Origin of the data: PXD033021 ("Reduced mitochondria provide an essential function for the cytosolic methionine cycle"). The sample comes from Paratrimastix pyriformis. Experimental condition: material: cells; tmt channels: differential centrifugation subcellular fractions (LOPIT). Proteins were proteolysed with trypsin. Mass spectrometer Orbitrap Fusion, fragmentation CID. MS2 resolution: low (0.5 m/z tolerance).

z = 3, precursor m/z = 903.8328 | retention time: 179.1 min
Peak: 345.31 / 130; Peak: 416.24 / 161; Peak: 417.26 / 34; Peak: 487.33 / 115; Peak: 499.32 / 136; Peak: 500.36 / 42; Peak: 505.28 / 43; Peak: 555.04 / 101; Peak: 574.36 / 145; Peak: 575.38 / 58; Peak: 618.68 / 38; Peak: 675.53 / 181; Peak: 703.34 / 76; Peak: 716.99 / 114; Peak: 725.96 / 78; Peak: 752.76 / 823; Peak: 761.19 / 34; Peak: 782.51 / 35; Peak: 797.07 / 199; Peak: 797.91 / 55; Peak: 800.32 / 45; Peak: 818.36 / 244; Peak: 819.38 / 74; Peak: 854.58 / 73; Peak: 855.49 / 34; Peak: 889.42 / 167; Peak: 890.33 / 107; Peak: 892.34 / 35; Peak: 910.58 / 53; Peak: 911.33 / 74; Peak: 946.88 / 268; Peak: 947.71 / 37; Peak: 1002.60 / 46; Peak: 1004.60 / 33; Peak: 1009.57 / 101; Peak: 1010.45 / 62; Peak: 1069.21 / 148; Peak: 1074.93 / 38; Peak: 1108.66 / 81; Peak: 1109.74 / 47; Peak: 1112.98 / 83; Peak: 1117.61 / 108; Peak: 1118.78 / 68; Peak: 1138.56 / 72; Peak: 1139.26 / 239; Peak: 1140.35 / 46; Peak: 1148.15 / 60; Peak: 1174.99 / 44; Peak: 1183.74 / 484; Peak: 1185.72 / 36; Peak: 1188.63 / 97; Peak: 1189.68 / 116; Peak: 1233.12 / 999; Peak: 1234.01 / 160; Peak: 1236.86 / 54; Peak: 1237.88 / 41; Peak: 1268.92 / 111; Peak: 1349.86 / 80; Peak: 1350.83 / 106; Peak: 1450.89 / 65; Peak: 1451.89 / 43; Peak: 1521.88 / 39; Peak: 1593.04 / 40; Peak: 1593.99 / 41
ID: [TMT6plex]-VGLPWQVVQLTAADLADESAAVAR
Certainty: 99%
Modifications: a TMT 6/10/11-plex tag on the N-terminus
Elemental formula: C118[13C]4H198N31[15N]O37
Theoretical neutral mass: 2708.4700 Da
Explained intensity: 69%
Bonds covered: 19 of 23
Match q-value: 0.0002
Protein match: Linear gramicidin synthase subunit C (PAPYR_2616, A0ABQ8UQN4)
Position in protein: 2800-2823
Species: Paratrimastix pyriformis
Order taken from the database: V1-L3, P4-W5, A23-R24
Peaks accounted for: 345.31 (y3) | 416.24 (y4) | 487.33 (y5) | 574.36 (y6) | 703.34 (y7) | 818.36 (y8) | 889.42 (y9) | 1002.60 (y10) | 1117.61 (y11) | 1188.63 (y12) | 499.32 (b3) | 782.51 (b5) | 910.58 (b6) | 1009.57 (b7) | 1108.66 (b8) | 555.04 (b8++) | 1236.86 (b9) | 1349.86 (b10) | 675.53 (b10++) | 1450.89 (b11) | 1521.88 (b12) | 1593.04 (b13) | 797.07 (b13++) | 854.58 (b14++) | 946.88 (b16++) | 1233.12 (b22++) | 800.32 (y8-H2O) | 752.76 (b12-H2O++) | 417.26 (y4 13C) | 500.36 (b3 13C) | 575.38 (y6 13C) | 819.38 (y8 13C) | 890.33 (y9 13C) | 1010.45 (b7 13C) | 1109.74 (b8 13C) | 1118.78 (y11 13C) | 1237.88 (b9 13C) | 1451.89 (b11 13C) | 1593.99 (b13 13C)